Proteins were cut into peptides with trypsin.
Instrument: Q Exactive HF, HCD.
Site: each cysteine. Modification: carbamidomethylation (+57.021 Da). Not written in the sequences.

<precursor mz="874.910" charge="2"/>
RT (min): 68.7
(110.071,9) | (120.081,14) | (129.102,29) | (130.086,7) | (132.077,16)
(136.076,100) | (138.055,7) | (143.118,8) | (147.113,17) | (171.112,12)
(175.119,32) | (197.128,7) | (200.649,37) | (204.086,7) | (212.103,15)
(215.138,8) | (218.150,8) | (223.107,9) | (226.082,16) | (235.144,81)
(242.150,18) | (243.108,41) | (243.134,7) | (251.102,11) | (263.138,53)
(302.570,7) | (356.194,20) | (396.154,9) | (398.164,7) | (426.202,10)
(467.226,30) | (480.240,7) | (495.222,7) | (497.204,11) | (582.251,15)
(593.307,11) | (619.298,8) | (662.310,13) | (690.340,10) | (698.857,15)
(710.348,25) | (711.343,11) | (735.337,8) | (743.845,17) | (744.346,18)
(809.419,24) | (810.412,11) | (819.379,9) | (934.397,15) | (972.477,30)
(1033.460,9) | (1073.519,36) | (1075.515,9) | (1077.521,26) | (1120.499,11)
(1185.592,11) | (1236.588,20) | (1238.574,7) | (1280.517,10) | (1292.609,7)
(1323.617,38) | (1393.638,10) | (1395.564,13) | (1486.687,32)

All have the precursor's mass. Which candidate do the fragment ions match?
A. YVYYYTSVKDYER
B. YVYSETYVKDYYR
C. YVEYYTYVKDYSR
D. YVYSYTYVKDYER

Answer: D

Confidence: confident
Fragment annotation: [(136.076, "imm(Y)"), (175.119, "y1"), (223.107, "internal YS-CO"), (235.144, "a2"), (251.102, "internal YS"), (263.138, "b2"), (426.202, "b3"), (467.226, "y3"), (495.222, "b4-H2O"), (582.251, "y4"), (662.310, "y10++"), (710.348, "y5"), (735.337, "y11-NH3++"), (743.845, "y11++"), (744.346, "y11++ isotope"), (809.419, "y6"), (972.477, "y7"), (1073.519, "y8"), (1236.588, "y9"), (1323.617, "y10"), (1486.687, "y11")]